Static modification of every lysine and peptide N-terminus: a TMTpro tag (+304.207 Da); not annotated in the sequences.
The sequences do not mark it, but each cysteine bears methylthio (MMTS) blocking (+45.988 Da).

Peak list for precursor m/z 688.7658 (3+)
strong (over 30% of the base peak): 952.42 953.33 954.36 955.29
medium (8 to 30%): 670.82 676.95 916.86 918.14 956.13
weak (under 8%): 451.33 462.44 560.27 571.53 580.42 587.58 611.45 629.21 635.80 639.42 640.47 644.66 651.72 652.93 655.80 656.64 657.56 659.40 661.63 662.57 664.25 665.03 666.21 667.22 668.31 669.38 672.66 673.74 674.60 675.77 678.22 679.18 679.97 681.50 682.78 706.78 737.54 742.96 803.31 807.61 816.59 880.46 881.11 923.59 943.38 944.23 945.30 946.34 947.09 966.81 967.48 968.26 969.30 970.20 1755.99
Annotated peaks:
451.33: y1 +K
580.42: y2 +E
571.53: y4^2 +KE
635.80: y5^2 +E
737.54: b1 +K
923.59: b3 +GE
742.96: b5^2 +KE
807.61: b6^2 +E
Peptide: KGEKEEK - 90%
Molecular formula: C67[13C]28H162N14[15N]8O26; Bonds covered: 5 of 6; Precursor neutral mass: 2063.276 Da; Order not shown by the fragments: K4-E5

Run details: The sample was prepared from Homo sapiens. Experimental condition: strain: neuroblastoma cell line expressing inducible ALK-BirA*; material: cells; extract: streptavidin pull-down of biotinylated proteins. The peptides come from proteins digested with trypsin. The measurements used Orbitrap Fusion Lumos as the mass spectrometer and CID for fragmentation. Low-resolution MS/MS; allow 0.5 m/z on fragment masses.